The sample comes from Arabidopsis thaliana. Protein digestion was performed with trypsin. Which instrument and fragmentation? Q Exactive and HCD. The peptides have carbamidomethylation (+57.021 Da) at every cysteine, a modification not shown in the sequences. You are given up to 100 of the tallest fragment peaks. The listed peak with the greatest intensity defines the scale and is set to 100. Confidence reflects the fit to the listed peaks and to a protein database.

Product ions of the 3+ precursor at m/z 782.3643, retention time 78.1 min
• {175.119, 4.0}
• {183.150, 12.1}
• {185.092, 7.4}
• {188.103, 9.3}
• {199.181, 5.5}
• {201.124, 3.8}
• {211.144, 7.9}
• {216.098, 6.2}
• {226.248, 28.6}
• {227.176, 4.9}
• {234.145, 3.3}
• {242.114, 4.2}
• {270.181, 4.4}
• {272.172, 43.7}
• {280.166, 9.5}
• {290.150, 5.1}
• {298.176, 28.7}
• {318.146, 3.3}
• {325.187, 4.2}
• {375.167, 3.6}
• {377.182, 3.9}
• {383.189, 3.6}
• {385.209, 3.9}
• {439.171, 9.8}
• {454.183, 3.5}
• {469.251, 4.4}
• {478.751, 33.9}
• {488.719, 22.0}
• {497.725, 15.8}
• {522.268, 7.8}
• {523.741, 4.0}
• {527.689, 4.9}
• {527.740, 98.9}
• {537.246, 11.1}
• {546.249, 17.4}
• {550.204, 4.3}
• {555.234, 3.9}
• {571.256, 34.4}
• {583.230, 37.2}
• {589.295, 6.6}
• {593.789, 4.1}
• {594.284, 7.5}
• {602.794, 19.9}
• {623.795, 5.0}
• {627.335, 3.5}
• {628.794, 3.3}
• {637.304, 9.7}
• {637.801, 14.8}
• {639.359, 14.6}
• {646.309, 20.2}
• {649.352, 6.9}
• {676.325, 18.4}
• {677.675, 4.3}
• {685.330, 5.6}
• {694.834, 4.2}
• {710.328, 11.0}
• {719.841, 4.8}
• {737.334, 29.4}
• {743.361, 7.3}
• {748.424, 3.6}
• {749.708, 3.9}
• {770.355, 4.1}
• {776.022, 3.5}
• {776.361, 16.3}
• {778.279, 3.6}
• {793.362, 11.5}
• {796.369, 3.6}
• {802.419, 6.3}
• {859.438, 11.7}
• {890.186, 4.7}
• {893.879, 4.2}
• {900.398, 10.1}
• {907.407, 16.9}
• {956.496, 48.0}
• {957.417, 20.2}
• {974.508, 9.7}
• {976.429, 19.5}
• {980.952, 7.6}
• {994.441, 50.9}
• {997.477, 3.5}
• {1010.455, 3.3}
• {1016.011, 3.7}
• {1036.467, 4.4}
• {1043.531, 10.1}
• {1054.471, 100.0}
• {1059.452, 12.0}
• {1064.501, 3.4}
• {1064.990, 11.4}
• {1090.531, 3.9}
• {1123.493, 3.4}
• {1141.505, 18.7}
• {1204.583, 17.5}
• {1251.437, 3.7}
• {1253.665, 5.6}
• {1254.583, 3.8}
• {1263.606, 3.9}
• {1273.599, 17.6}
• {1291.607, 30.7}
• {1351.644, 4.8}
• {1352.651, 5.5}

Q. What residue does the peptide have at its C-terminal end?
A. Arginine (R).

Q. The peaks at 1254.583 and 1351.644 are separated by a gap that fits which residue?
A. The residue mass of proline (P) is 97.053, which matches the gap of 97.061.

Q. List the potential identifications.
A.
#1 MANHEPLNSPLSPGYGLQS[Phospho]PR, probability 0.99

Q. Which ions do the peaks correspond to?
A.
mz,ion
175.119,y1
183.150,internal PL-CO
185.092,internal SP
201.124,internal LS
211.144,internal PL
242.114,internal SPG
272.172,y2
280.166,internal SPL-H2O
298.176,internal SPL
318.146,internal PGY
325.187,internal PLN
375.167,internal PGYG
385.209,internal SPLS
439.171,y3
454.183,b4
469.251,y4-H3PO4
478.751,y9-H3PO4++
488.719,b9-H2O++
497.725,b9++
522.268,y10-H3PO4++
527.740,y9++
537.246,b10-H2O++
546.249,b10++
550.204,y4-NH3
555.234,a5
571.256,y10++
583.230,b5
593.789,b11-H2O++
594.284,b11-NH3++
602.794,b11++
627.335,y12-H3PO4++
637.304,b12-H2O++
637.801,b12-NH3++
639.359,y6-H3PO4
646.309,b12++
676.325,y12++
694.834,b13++
719.841,y13++
737.334,y6
749.708,p-H3PO4+++
776.361,p-H2O+++
793.362,b7
796.369,b15-NH3++
802.419,y7-H3PO4
859.438,y8-H3PO4
900.398,y7
907.407,b8
956.496,y9-H3PO4
957.417,y8
976.429,b9-H2O
994.441,b9
1036.467,y9-H2O
1043.531,y10-H3PO4
1054.471,y9
1123.493,y10-H2O
1141.505,y10
1204.583,b11
1253.665,y12-H3PO4
1254.583,y11
1273.599,b12-H2O
1291.607,b12
1351.644,y12
1352.651,y12 iso1

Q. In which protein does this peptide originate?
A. Pumilio homolog 5 (APUM5, Q9LJX4), residues 509 to 529; number of other genes with the same peptide: 3.

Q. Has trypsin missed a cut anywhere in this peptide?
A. The peptide contains none.

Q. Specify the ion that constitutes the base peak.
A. m/z: 1054.471 | Ion: y9 | Description: the last 9 residues (PGYGLQSPR), charge 1+

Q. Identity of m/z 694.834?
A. That's b13++ at m/z 694.834, in other words the first 13 residues (MANHEPLNSPLSP), charge 2+.